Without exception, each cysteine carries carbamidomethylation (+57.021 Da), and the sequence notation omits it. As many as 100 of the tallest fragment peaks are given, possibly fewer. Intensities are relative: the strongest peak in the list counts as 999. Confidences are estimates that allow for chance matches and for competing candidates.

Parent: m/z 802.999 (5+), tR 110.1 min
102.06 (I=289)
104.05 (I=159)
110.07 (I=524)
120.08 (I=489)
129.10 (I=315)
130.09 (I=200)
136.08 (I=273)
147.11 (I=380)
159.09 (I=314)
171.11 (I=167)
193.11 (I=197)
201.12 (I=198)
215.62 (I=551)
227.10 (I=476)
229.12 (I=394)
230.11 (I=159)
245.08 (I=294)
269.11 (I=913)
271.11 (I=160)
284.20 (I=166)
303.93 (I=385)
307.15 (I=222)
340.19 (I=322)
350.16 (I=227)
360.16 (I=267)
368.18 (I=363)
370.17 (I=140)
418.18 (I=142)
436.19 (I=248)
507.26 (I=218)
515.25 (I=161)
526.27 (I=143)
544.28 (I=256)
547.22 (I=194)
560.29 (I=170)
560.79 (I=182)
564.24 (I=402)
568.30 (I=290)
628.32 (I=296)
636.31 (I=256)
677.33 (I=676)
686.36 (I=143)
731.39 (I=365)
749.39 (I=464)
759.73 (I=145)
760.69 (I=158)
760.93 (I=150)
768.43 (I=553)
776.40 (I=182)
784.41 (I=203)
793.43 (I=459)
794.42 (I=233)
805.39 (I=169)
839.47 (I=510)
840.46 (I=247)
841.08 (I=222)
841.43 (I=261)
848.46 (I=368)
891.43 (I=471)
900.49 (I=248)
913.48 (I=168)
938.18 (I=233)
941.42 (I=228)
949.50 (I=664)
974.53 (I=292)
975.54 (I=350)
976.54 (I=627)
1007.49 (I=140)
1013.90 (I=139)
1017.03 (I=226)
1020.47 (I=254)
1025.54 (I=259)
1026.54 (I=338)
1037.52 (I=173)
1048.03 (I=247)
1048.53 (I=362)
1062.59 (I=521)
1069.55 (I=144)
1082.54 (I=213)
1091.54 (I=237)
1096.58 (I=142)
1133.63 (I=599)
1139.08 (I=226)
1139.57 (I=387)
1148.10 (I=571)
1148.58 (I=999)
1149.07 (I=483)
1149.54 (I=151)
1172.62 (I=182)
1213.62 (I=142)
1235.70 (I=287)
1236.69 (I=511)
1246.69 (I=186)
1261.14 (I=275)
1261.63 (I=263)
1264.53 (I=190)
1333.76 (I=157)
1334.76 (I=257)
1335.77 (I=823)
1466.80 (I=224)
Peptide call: FDLHTSSHLDTLLEKEDLSLPELLDEEDVLQECK
Estimated probability: 90%
Molecular formula: C174H276N42O64S; Bonds covered: 14 of 33; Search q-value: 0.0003; Protein: Serine/threonine-protein phosphatase 6 regulatory subunit 1 (Ppp6r1, Q7TSI3)
Peak annotations: y(1) = 147.11, y(2) = 307.15, y(3) = 436.19, y(4) = 564.24, y(5) = 677.33, y(6) = 776.40, y(7) = 891.43, y(8) = 1020.47, y(10) = 1264.53, b(14)++ = 805.39, b(18)++ = 1048.03, b(19)++ = 1091.54, b(20)++ = 1148.10, b(22)++ = 1261.14, b(22)+++ = 841.08, y(1)-H2O = 129.10, y(1)-NH3 = 130.09, y(3)-H2O = 418.18, y(4)-NH3 = 547.22, b(19)-H2O++ = 1082.54, b(20)-H2O++ = 1139.08, b(20)-NH3++ = 1139.57, int LPE = 340.19, int PELLD = 568.30, imm. E = 102.06, imm. H = 110.07, imm. F = 120.08, b(18)++ 13C = 1048.53
Apparently also in the isolation window: EVMLALTVLETCVK [z=2] - b(2) = 229.12, b(3) = 360.16, y(4) = 507.26, b(5) = 544.28, y(5) = 636.31, y(6) = 749.39, y(7) = 848.46, y(8) = 949.50, y(9) = 1062.59, y(10) = 1133.63

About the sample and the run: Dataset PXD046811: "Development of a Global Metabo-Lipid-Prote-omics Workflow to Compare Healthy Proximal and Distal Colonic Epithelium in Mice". The sample under study is from Mus musculus. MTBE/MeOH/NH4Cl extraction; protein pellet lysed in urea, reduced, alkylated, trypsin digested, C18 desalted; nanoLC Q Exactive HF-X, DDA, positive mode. Conditions of this sample: genotype: wild type; health: healthy. Proteolysis: trypsin. The measurements used Q Exactive HF-X as the mass spectrometer and HCD for fragmentation.